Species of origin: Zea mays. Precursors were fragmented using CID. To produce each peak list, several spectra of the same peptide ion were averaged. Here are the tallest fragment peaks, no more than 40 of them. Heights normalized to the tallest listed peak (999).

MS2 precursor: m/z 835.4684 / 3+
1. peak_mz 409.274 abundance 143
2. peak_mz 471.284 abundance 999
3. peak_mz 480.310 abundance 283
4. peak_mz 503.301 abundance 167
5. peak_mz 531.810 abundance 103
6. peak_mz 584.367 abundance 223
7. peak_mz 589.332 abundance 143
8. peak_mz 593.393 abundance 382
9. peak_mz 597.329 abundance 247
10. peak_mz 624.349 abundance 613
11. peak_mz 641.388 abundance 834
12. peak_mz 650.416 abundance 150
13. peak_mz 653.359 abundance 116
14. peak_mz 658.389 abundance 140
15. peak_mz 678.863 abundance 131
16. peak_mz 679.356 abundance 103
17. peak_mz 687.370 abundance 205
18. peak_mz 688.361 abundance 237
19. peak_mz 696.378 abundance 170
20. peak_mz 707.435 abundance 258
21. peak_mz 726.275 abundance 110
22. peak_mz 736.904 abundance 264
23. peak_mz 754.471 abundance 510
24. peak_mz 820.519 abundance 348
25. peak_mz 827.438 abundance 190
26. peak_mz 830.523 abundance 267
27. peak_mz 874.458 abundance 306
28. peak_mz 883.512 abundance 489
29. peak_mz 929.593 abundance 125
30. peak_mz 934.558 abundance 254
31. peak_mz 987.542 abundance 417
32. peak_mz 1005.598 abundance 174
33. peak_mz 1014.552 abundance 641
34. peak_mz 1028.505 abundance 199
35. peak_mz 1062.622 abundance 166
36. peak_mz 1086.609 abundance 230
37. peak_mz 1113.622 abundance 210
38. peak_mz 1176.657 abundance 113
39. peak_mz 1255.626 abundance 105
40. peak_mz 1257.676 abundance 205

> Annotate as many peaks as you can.
471.284 (y4), 584.367 (y5), 641.388 (y6), 754.471 (y7), 883.512 (y8), 1014.552 (y9), 1113.622 (y10), 1257.676 (y12), 409.274 (b4), 480.310 (b5), 593.393 (b6), 650.416 (b7), 707.435 (b8), 820.519 (b9), 934.558 (b10), 1005.598 (b11), 1062.622 (b12), 1176.657 (b13)

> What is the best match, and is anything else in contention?
LPVVAIGGINAGNAGSVMELGLPNLK (confidence 99%)

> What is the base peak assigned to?
m/z 471.284 is identified as y4, representing the last 4 residues (PNLK), charge 1+.

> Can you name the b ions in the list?
b4, b5, b6, b7, b8, b9, b10, b11, b12 and b13.

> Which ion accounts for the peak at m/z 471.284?
Peak m/z 471.284 -> y4: the last 4 residues (PNLK), charge 1+.

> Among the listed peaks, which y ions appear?
y4, y5, y6, y7, y8, y9, y10 and y12.